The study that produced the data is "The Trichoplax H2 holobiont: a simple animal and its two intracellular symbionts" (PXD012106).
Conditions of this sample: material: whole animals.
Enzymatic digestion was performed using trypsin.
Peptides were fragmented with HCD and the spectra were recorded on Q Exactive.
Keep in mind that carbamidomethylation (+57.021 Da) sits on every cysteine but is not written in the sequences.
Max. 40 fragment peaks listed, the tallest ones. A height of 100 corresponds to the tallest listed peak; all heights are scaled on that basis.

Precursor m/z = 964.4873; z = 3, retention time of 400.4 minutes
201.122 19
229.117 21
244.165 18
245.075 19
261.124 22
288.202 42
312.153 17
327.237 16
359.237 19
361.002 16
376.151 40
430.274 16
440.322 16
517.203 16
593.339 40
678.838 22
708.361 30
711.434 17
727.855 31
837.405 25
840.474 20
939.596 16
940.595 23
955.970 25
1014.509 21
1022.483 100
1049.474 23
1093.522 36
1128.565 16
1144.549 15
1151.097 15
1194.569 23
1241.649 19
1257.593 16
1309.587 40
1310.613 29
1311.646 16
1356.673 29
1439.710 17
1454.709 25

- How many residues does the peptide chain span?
  26 amino acid residues.

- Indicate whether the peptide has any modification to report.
  No, none to report.

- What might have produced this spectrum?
  KVVLDGVECQIDILDTAGQEDYAAIR
Match confidence: 0.99
Other contenders: none in contention

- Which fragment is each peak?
  201.122 int(LD-CO) | 229.117 int(LD) | 245.075 int(ED) | 288.202 y2 | 327.237 b3 | 359.237 y3 | 430.274 y4 | 440.322 b4 | 517.203 int(VECQ) | 593.339 y5 | 678.838 b12 2+ | 708.361 y6 | 711.434 b7 | 837.405 y7 | 840.474 b8 | 1022.483 y9 | 1093.522 y10 | 1128.565 b10 | 1194.569 y11 | 1241.649 b11 | 1309.587 y12 | 1356.673 b12

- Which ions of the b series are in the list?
  b3, b4, b7, b8, b10, b11 and b12.

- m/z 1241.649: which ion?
  m/z 1241.649, ion b11, the first 11 residues (KVVLDGVECQI), charge 1+.

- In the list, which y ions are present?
  y2, y3, y4, y5, y6, y7, y9, y10, y11 and y12.

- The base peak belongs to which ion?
  The signal at m/z 1022.483 is annotated y9: the last 9 residues (GQEDYAAIR), charge 1+.